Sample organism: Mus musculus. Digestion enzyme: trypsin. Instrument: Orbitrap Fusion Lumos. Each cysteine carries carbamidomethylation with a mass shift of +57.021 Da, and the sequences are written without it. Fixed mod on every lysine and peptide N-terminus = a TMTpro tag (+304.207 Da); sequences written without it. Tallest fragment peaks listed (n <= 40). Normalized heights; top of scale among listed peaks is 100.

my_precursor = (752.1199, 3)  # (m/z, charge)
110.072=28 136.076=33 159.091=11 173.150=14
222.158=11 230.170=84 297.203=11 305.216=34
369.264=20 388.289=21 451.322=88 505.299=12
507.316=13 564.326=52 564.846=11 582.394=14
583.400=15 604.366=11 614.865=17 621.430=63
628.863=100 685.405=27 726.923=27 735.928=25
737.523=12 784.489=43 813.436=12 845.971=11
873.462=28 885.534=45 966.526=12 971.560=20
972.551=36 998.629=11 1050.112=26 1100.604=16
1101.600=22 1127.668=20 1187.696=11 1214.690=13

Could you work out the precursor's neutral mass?
It comes to 2253.338 Da, via (m/z − 1.00728) × 3.

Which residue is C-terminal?
Lysine (K)

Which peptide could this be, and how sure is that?
KFQDEITYGLK, 99%

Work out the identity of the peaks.
451.32 y1; 621.43 y3; 784.49 y4; 885.53 y5; 998.63 y6; 564.33 y7²⁺; 737.52 b1; 369.26 b1²⁺; 1127.67 b4; 628.86 b5²⁺; 685.41 b6²⁺; 735.93 b7²⁺; 845.97 b9²⁺; 726.92 b7-H2O²⁺; 136.08 Y immonium; 305.22 cleaved tag

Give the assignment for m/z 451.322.
Identity of m/z 451.322: y1 - the last residue (K), charge 1+.